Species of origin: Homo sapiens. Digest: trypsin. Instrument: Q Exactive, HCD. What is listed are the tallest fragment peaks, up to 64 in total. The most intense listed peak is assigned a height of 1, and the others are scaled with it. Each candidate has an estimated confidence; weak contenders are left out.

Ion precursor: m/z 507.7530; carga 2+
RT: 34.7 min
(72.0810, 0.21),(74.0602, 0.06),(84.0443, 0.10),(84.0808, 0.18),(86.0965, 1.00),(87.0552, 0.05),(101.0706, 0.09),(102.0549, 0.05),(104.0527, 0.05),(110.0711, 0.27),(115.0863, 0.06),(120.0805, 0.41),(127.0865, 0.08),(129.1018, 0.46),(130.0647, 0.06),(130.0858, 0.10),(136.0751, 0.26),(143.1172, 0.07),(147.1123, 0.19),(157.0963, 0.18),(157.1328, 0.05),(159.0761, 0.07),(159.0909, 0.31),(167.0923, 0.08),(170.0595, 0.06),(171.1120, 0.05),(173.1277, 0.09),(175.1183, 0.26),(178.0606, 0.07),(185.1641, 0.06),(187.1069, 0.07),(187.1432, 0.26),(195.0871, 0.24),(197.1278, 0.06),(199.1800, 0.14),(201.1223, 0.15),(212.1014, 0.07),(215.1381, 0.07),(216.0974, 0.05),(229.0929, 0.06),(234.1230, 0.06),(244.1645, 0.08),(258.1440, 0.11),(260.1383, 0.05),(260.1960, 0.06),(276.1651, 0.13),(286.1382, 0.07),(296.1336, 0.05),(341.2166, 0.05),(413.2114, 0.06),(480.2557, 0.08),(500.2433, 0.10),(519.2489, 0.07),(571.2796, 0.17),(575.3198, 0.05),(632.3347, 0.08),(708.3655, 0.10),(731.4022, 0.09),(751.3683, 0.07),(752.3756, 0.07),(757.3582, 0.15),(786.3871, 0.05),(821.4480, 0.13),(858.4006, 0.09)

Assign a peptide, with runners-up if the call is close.
* [Carbamyl]-LTWASHEK	85%
* something else	15%

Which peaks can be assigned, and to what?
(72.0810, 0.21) ?,(74.0602, 0.06) imm T,(84.0443, 0.10) imm E-H2O,(84.0808, 0.18) imm K-NH3,(86.0965, 1.00) imm L/I,(87.0552, 0.05) ?,(101.0706, 0.09) ?,(102.0549, 0.05) imm E,(104.0527, 0.05) ?,(110.0711, 0.27) imm H,(115.0863, 0.06) ?,(120.0805, 0.41) ?,(127.0865, 0.08) ?,(129.1018, 0.46) a1,(130.0647, 0.06) ?,(130.0858, 0.10) y1-NH3,(136.0751, 0.26) ?,(143.1172, 0.07) ?,(147.1123, 0.19) y1,(157.0963, 0.18) b1,(157.1328, 0.05) ?,(159.0761, 0.07) ?,(159.0909, 0.31) imm W,(167.0923, 0.08) ?,(170.0595, 0.06) ?,(171.1120, 0.05) ?,(173.1277, 0.09) ?,(175.1183, 0.26) ?,(178.0606, 0.07) ?,(185.1641, 0.06) ?,(187.1069, 0.07) ?,(187.1432, 0.26) ?,(195.0871, 0.24) ?,(197.1278, 0.06) ?,(199.1800, 0.14) ?,(201.1223, 0.15) ?,(212.1014, 0.07) ?,(215.1381, 0.07) ?,(216.0974, 0.05) ?,(229.0929, 0.06) ?,(234.1230, 0.06) ?,(244.1645, 0.08) ?,(258.1440, 0.11) b2,(260.1383, 0.05) ?,(260.1960, 0.06) ?,(276.1651, 0.13) ?,(286.1382, 0.07) ?,(296.1336, 0.05) internal ASH,(341.2166, 0.05) ?,(413.2114, 0.06) y3,(480.2557, 0.08) ?,(500.2433, 0.10) y4,(519.2489, 0.07) ?,(571.2796, 0.17) y5,(575.3198, 0.05) ?,(632.3347, 0.08) ?,(708.3655, 0.10) ?,(731.4022, 0.09) ?,(751.3683, 0.07) ?,(752.3756, 0.07) ?,(757.3582, 0.15) y6,(786.3871, 0.05) ?,(821.4480, 0.13) ?,(858.4006, 0.09) y7

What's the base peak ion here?
The ion at m/z 86.0965 is imm L/I, corresponding to the immonium ion of leucine or isoleucine.